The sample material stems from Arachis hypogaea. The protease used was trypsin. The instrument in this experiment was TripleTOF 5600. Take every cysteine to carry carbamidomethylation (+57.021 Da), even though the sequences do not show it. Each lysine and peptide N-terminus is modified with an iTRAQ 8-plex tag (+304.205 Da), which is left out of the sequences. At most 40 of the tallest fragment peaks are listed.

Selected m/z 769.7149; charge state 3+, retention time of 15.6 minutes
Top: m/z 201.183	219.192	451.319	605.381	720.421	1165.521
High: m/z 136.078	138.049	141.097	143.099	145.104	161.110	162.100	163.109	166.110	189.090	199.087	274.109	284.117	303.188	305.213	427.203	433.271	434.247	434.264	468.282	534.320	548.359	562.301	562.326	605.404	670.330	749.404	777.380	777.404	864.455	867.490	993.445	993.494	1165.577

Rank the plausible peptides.
EQSQSEGDFQFDGPK (confident)

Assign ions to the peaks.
{"305.213": "tag ion", "434.247": "b1", "451.319": "y1", "534.320": "a2", "605.381": "y3", "720.421": "y4", "777.404": "b4", "867.490": "y5", "993.494": "b6", "1165.521": "b8"}